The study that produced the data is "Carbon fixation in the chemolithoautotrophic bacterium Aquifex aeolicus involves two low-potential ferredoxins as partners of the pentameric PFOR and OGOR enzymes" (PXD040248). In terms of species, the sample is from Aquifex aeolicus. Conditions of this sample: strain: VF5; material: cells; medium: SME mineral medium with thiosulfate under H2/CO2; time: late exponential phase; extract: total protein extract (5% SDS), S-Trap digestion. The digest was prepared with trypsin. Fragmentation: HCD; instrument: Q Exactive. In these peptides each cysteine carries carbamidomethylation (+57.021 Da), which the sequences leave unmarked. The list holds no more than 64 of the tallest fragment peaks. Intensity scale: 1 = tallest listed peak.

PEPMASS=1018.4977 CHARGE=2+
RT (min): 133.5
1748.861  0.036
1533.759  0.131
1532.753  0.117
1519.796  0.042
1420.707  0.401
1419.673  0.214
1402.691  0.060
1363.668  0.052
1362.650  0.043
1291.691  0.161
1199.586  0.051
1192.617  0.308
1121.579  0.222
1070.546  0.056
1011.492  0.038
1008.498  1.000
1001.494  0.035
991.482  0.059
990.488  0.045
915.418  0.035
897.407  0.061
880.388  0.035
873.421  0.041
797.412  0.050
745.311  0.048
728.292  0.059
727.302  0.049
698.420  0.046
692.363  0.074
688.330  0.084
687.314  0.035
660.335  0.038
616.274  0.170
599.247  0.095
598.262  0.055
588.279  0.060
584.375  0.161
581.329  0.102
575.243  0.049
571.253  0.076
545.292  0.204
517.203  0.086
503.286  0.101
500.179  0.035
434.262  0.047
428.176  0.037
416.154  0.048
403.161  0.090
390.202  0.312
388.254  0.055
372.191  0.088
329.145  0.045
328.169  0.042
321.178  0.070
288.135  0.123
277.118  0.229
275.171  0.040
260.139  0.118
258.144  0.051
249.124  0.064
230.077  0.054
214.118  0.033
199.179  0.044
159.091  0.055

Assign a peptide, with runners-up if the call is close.
TWDNVEVAIPNSEFLSSK - 99%

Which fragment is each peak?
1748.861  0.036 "y16"
1533.759  0.131 "?"
1532.753  0.117 "?"
1519.796  0.042 "y14"
1420.707  0.401 "y13"
1419.673  0.214 "?"
1402.691  0.060 "?"
1363.668  0.052 "?"
1362.650  0.043 "?"
1291.691  0.161 "y12"
1199.586  0.051 "?"
1192.617  0.308 "y11"
1121.579  0.222 "y10"
1070.546  0.056 "?"
1011.492  0.038 "b9-NH3"
1008.498  1.000 "y9"
1001.494  0.035 "?"
991.482  0.059 "y9-NH3"
990.488  0.045 "y9-H2O"
915.418  0.035 "b8"
897.407  0.061 "b8-H2O"
880.388  0.035 "?"
873.421  0.041 "?"
797.412  0.050 "y7"
745.311  0.048 "b6"
728.292  0.059 "b6-NH3"
727.302  0.049 "b6-H2O"
698.420  0.046 "?"
692.363  0.074 "y6-H2O"
688.330  0.084 "int PNSEFL"
687.314  0.035 "?"
660.335  0.038 "?"
616.274  0.170 "b5"
599.247  0.095 "b5-NH3"
598.262  0.055 "b5-H2O"
588.279  0.060 "a5"
584.375  0.161 "?"
581.329  0.102 "y5"
575.243  0.049 "int PNSEF"
571.253  0.076 "?"
545.292  0.204 "?"
517.203  0.086 "b4"
503.286  0.101 "?"
500.179  0.035 "b4-NH3"
434.262  0.047 "y4"
428.176  0.037 "int PNSE"
416.154  0.048 "int WDN"
403.161  0.090 "b3"
390.202  0.312 "int EFL"
388.254  0.055 "?"
372.191  0.088 "int EFL-H2O"
329.145  0.045 "int DNV"
328.169  0.042 "?"
321.178  0.070 "y3"
288.135  0.123 "b2"
277.118  0.229 "int EF"
275.171  0.040 "?"
260.139  0.118 "a2"
258.144  0.051 "?"
249.124  0.064 "int EF-CO"
230.077  0.054 "int DN"
214.118  0.033 "int NV"
199.179  0.044 "?"
159.091  0.055 "W immonium"

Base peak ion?
That peak, m/z 1008.498, is y9: the last 9 residues (PNSEFLSSK), charge 1+.

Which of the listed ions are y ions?
y3, y4, y5, y7, y9, y10, y11, y12, y13, y14 and y16.

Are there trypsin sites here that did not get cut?
The peptide contains none.

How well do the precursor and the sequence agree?
Calc. m/z 1018.5022, error -4.4 ppm.